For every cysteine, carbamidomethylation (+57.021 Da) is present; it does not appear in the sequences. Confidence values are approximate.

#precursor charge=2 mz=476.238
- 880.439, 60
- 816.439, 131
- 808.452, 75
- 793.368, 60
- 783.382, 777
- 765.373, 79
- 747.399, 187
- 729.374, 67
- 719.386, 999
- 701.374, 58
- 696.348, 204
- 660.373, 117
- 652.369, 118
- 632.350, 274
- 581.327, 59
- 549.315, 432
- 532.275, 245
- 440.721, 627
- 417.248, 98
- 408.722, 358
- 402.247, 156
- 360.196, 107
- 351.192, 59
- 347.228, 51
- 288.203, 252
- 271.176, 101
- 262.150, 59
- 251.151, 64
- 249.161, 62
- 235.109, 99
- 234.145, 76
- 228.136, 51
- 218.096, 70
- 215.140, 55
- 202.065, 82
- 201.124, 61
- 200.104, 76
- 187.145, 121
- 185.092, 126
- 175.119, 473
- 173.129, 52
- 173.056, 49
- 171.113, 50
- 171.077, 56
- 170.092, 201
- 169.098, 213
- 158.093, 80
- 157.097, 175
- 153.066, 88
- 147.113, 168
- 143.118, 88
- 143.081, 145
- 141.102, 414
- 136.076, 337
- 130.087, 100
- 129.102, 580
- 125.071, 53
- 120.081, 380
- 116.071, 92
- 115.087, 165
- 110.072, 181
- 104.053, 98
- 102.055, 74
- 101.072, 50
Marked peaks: y_1+ (175.119), y_2+ (288.203), y_3+ (402.247), y_4+ (549.315), y_5+ (696.348), y_6+ (783.382), y_7+ (880.439), y_7++ (440.721), b_2+ (169.098), y_1-NH3+ (158.093), y_2-NH3+ (271.176), y_5-CH4SO+ (632.350), y_6-CH4SO+ (719.386), y_6-H2O+ (765.373), y_7-CH4SO+ (816.439), y_7-CH4SO++ (408.722), a_2+ (141.102), a_3+ (228.136), imm(M) (104.053), imm(F) (120.081)
Hits:
- APSM[Oxidation]FNIR [99%]
Mods: oxidation on M4; Calculated monoisotopic mass: 950.4644 Da; Bonds covered: 7 of 7; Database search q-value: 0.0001; Protein match: Small ribosomal subunit protein eS1 (DPMN_115966, A0A9D4KNV9); Location: 35-42; Residues whose order the peaks leave open: none

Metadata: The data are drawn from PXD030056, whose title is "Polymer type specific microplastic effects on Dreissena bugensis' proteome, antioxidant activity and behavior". Species: Dreissena rostriformis bugensis. The sample: material: digestive gland. Protease used: trypsin. Instrument used: Q Exactive HF-X.